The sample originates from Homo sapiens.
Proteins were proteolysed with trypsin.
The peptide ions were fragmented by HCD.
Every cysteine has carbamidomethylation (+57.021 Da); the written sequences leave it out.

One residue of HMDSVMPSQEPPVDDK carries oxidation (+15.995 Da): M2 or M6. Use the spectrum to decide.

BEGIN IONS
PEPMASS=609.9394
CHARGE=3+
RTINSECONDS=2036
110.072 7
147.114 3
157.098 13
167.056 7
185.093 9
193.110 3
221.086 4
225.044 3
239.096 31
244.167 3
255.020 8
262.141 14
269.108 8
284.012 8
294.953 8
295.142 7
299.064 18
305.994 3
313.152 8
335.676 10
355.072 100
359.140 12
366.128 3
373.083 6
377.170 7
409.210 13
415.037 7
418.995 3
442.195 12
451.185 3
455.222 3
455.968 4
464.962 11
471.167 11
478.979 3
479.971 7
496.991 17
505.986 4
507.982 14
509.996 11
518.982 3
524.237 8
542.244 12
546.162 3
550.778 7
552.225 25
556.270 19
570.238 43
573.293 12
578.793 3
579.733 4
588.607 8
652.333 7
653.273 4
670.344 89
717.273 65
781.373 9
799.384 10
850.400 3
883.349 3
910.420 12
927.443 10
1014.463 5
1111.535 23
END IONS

M6 bears the modification, and the peptide is HMDSVM[Oxidation]PSQEPPVDDK. The ions b2 at 269.108, b4 at 471.167 and b5 at 570.238 fit M6 and not M2.

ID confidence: firm, 99%
Ions assigned:
110.07	imm(H)
147.11	y1
157.10	internal PS-CO
185.09	internal PS
262.14	y2
269.11	b2
295.14	internal PSQ-H2O
313.15	internal PSQ
335.68	y6++
359.14	b6++
366.13	b3-H2O
377.17	y3
409.21	internal PPVD
442.20	internal PSQE
451.19	b8++
455.22	y8-H2O++
471.17	b4
524.24	internal PPVDD
542.24	a5
552.23	b5-H2O
556.27	y10++
570.24	b5
573.29	y5
579.73	b10++
588.61	p-CH4SO+++
652.33	y6-H2O
653.27	b6-CH4SO
670.34	y6
717.27	b6
781.37	y7-H2O
799.38	y7
883.35	b8-H2O
910.42	y8-NH3
927.44	y8
1111.54	y10